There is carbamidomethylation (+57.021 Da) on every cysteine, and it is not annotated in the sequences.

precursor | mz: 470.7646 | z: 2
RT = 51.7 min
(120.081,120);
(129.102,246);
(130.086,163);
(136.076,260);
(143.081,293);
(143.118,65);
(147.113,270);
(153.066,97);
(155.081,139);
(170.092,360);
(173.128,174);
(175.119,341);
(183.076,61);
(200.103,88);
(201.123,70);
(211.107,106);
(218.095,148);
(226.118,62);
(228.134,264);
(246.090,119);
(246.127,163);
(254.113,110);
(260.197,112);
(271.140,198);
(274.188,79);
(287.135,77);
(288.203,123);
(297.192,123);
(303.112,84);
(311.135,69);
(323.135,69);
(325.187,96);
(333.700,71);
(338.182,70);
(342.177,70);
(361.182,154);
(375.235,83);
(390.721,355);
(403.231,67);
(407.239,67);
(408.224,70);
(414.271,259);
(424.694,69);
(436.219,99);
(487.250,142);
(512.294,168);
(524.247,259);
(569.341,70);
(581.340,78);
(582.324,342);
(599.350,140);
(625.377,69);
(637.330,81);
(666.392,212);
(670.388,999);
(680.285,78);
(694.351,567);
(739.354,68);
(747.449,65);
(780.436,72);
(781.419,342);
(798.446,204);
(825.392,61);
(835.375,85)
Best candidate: [Carbamyl]-VQAQGPGLK - 0.85
Mods: carbamylation on the N-terminus | Monoisotopic mass: 939.5138 Da | Bond coverage: 6 of 8 | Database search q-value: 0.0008 | Protein match: Filamin-B (FLNB, O75369) | Observed mass: 939.515 Da
Matched peaks: {"129.10": "y1-18", "130.09": "y1-17", "143.08": "b1", "147.11": "y1", "254.11": "b2-17", "260.20": "y2", "271.14": "b2", "325.19": "internal GPGL", "342.18": "b3", "414.27": "y4", "582.32": "y6-17", "599.35": "y6", "670.39": "y7", "781.42": "y8-17", "798.45": "y8"}

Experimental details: The analysed material came from Homo sapiens. Recorded for this sample: strain: LX-2; material: hepatic stellate cells (live-cell labeling); comparison: 10 µM DP-PT probe versus no-probe control. Enzymatic digestion was performed using trypsin. Note that the data were acquired on Q Exactive with HCD fragmentation.